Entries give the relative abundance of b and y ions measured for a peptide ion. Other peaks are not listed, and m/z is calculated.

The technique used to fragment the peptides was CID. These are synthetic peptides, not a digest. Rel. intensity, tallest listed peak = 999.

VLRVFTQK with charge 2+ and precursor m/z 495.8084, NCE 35
147.113 = 97 y1
213.160 = 61 b2
262.147 = 6 y4^2+
275.171 = 65 y2
308.202 = 15 b5^2+
369.261 = 210 b3
376.219 = 165 y3
389.732 = 57 y6^2+
422.756 = 33 b7^2+
446.274 = 123 y7^2+
468.329 = 166 b4
523.287 = 80 y4
615.398 = 515 b5
622.356 = 146 y5
716.445 = 477 b6
778.457 = 123 y6
844.504 = 999 b7
891.541 = 23 y7

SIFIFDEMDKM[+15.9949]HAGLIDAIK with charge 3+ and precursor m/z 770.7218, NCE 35
260.197 = 9 y2
280.176 = 9 y5^2+
331.234 = 154 y3
348.192 = 192 b3
365.229 = 4 y7^2+
446.261 = 38 y4
461.276 = 74 b4
469.277 = 53 y9^2+
542.795 = 72 y10^2+
559.345 = 55 y5
606.842 = 551 y11^2+
608.344 = 51 b5
613.792 = 25 b10^2+
664.356 = 38 y12^2+
672.429 = 78 y6
687.309 = 31 b11^2+
723.371 = 93 b6
729.451 = 378 y7
729.876 = 378 y13^2+
755.839 = 266 b12^2+
791.357 = 142 b13^2+
794.397 = 211 y14^2+
800.488 = 173 y8
819.868 = 91 b14^2+
851.911 = 396 y15^2+
852.414 = 396 b7
876.410 = 84 b15^2+
925.445 = 999 y16^2+
932.952 = 28 b16^2+
937.547 = 63 y9
981.987 = 500 y17^2+
983.454 = 241 b8
1025.984 = 88 b18^2+
1055.521 = 749 y18^2+
1084.582 = 37 y10
1098.481 = 127 b9
1112.063 = 16 y19^2+
1212.677 = 18 y11
1226.576 = 19 b10
1373.612 = 21 b11

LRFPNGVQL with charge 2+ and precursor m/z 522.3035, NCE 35
257.660 = 6 b4^2+
260.160 = 137 y2
270.192 = 74 b2
343.193 = 7 b6^2+
359.229 = 42 y3
392.727 = 134 b7^2+
416.250 = 29 y4
417.261 = 69 b3
456.756 = 999 b8^2+
465.761 = 204 y8^2+
530.293 = 3 y5
627.346 = 35 y6
628.357 = 56 b5
685.378 = 28 b6
774.414 = 97 y7
784.446 = 341 b7
912.505 = 151 b8
930.516 = 19 y8

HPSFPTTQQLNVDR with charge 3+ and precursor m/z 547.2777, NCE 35
175.119 = 41 y1
195.111 = 4 y3^2+
235.113 = 55 b4^2+
235.119 = 55 b2
252.132 = 7 y4^2+
283.640 = 2 b5^2+
290.146 = 169 y2
308.674 = 64 y5^2+
322.151 = 9 b3
334.164 = 20 b6^2+
372.704 = 125 y6^2+
384.687 = 56 b7^2+
389.214 = 180 y3
436.733 = 177 y7^2+
448.717 = 198 b8^2+
469.219 = 124 b4
487.257 = 140 y8^2+
503.257 = 999 y4
512.746 = 487 b9^2+
537.781 = 208 y9^2+
566.272 = 12 b5
569.288 = 598 b10^2+
586.307 = 82 y10^2+
616.341 = 643 y5
626.309 = 180 b11^2+
659.841 = 11 y11^2+
667.320 = 271 b6
675.844 = 181 b12^2+
703.357 = 34 y12^2+
733.357 = 81 b13^2+
744.400 = 536 y6
768.367 = 148 b7
872.458 = 85 y7
896.426 = 90 b8
973.506 = 18 y8
1024.485 = 70 b9
1074.554 = 2 y9
1137.569 = 4 b10
1171.607 = 1 y10

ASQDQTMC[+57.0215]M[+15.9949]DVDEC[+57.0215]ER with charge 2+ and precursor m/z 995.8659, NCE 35
304.162 = 34 y2
402.162 = 55 b4
464.192 = 330 y3
530.221 = 121 b5
535.200 = 3 y8^2+
593.235 = 317 y4
615.215 = 20 y9^2+
631.268 = 101 b6
680.735 = 26 y10^2+
708.262 = 999 y5
762.309 = 148 b7
795.289 = 149 y12^2+
807.330 = 260 y6
852.802 = 90 y13^2+
916.831 = 207 y14^2+
922.339 = 447 b8
922.357 = 447 y7
960.347 = 96 y15^2+
1069.375 = 464 b9
1069.392 = 464 y8
1184.402 = 107 b10
1229.423 = 862 y9
1283.470 = 328 b11
1360.464 = 561 y10
1398.497 = 247 b12
1461.511 = 512 y11
1527.540 = 171 b13
1589.570 = 73 y12
1687.570 = 51 b14
1704.597 = 131 y13
1816.613 = 72 b15
1832.655 = 5 y14

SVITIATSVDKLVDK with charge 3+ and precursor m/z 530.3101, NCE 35
181.108 = 1 y3^2+
187.108 = 55 b2
262.140 = 2 y2
300.192 = 12 b3
301.697 = 2 y5^2+
359.211 = 3 y6^2+
361.208 = 2 y3
401.239 = 8 b4
408.745 = 2 y7^2+
452.261 = 4 y8^2+
474.292 = 4 y4
502.785 = 15 y9^2+
514.324 = 15 b5
538.303 = 24 y10^2+
558.319 = 1 b11^2+
585.361 = 3 b6
594.845 = 40 y11^2+
602.387 = 4 y5
614.861 = 1 b12^2+
645.369 = 100 y12^2+
664.395 = 5 b13^2+
686.408 = 2 b7
701.911 = 999 y13^2+
717.414 = 16 y6
721.909 = 3 b14^2+
751.445 = 2 y14^2+
773.440 = 1 b8
816.483 = 2 y7
872.509 = 1 b9
903.515 = 1 y8
987.536 = 1 b10
1004.562 = 1 y9
1075.599 = 1 y10
1115.631 = 1 b11
1188.683 = 1 y11
1289.731 = 1 y12

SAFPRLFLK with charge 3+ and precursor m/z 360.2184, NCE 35
130.602 = 12 y2^2+
147.113 = 19 y1
159.076 = 512 b2
204.136 = 1 y3^2+
260.197 = 17 y2
260.678 = 17 y4^2+
280.153 = 4 b5^2+
306.145 = 86 b3
336.695 = 6 b6^2+
338.729 = 13 y5^2+
387.255 = 999 y6^2+
407.265 = 5 y3
410.229 = 6 b7^2+
466.771 = 10 b8^2+
496.308 = 290 y8^2+
520.349 = 11 y4
559.299 = 1 b5
672.383 = 1 b6
676.450 = 1 y5
773.503 = 2 y6
819.451 = 5 b7

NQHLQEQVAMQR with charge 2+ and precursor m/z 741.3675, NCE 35
243.109 = 9 b2
303.178 = 39 y2
375.680 = 1 b6^2+
380.168 = 97 b3
431.216 = 1 y7^2+
434.218 = 103 y3
439.709 = 1 b7^2+
489.244 = 2 b8^2+
493.252 = 107 b4
495.245 = 1 y8^2+
505.255 = 200 y4
551.787 = 7 y9^2+
604.324 = 113 y5
620.317 = 999 y10^2+
621.310 = 81 b5
654.312 = 4 b11^2+
684.346 = 27 y11^2+
750.353 = 43 b6
861.425 = 222 y7
878.411 = 56 b7
977.480 = 125 b8
989.483 = 466 y8
1048.517 = 101 b9
1102.567 = 320 y9
1179.557 = 48 b10
1239.626 = 156 y10
1307.616 = 43 b11

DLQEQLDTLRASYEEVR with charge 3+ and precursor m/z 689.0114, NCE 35
202.119 = 7 y3^2+
229.118 = 42 b2
274.187 = 40 y2
348.172 = 17 y5^2+
357.177 = 58 b3
403.230 = 24 y3
427.206 = 6 y7^2+
486.219 = 130 b4
505.257 = 209 y8^2+
532.273 = 131 y4
561.799 = 69 y9^2+
606.815 = 455 b10^2+
612.323 = 196 y10^2+
614.278 = 95 b5
642.333 = 94 b11^2+
669.836 = 405 y11^2+
695.336 = 81 y5
726.378 = 372 y12^2+
727.362 = 163 b6
767.381 = 44 b13^2+
782.368 = 112 y6
790.407 = 387 y13^2+
831.902 = 8 b14^2+
842.389 = 74 b7
853.405 = 123 y7
854.929 = 999 y14^2+
896.423 = 23 b15^2+
918.958 = 687 y15^2+
943.437 = 32 b8
945.958 = 29 b16^2+
975.500 = 9 y16^2+
1009.506 = 4 y8
1056.521 = 45 b9
1212.622 = 6 b10
1370.691 = 2 b12

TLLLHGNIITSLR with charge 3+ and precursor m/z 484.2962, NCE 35
175.119 = 13 y1
188.121 = 22 y3^2+
215.139 = 185 b2
238.645 = 44 y4^2+
288.203 = 26 y2
289.687 = 2 b5^2+
295.187 = 117 y5^2+
328.223 = 38 b3
351.729 = 20 y6^2+
375.219 = 163 b7^2+
375.235 = 163 y3
408.751 = 20 y7^2+
431.761 = 222 b8^2+
437.261 = 26 y8^2+
441.307 = 17 b4
476.283 = 919 y4
488.303 = 2 b9^2+
505.791 = 54 y9^2+
538.827 = 75 b10^2+
562.333 = 136 y10^2+
578.366 = 18 b5
582.343 = 6 b11^2+
589.367 = 275 y5
618.875 = 999 y11^2+
635.388 = 6 b6
638.885 = 4 b12^2+
675.417 = 48 y12^2+
702.451 = 13 y6
749.430 = 69 b7
816.494 = 3 y7
862.515 = 357 b8
873.515 = 5 y8
975.599 = 21 b9
1010.574 = 1 y9
1076.646 = 1 b10